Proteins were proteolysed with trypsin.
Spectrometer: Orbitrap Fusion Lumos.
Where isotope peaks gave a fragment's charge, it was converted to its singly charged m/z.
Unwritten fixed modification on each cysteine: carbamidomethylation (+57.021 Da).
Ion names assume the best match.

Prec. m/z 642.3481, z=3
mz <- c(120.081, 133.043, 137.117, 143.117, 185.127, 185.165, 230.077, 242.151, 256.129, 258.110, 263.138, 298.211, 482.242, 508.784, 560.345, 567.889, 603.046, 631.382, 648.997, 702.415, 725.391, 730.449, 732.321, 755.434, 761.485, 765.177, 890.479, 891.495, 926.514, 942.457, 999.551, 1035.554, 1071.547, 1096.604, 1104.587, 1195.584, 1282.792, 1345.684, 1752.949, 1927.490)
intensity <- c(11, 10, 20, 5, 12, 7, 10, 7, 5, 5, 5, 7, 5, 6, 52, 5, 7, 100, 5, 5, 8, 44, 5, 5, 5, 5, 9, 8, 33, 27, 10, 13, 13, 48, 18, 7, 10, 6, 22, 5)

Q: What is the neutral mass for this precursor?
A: The m/z less the proton mass (1.00728), all multiplied by 3, is 1924.022 Da.

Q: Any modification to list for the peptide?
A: Yes, the peptide is modified: a heavy SILAC label on K6 and a heavy SILAC label on R18.

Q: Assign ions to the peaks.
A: 185.127 (y(1) +R[Label:13C(6)15N(4)]); 298.211 (y(2) +L); 560.345 (y(4) +YV); 631.382 (y(5) +A); 730.449 (y(6) +V); 890.479 (y(7) +C); 1345.684 (y(12)); 1752.949 (y(16)); 891.495 (b(9)); 1035.554 (b(11) +SG); 1195.584 (b(12) +C); 256.129 (b(3)-H2O); 263.138 (internal YV); 133.043 (immonium C(cam))

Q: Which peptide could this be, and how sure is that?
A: ATTGLK[Label:13C(6)15N(2)]PVDSGCVAYVLR[Label:13C(6)15N(4)]
Probability correct: 99%

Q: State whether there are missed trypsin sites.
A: Zero missed sites.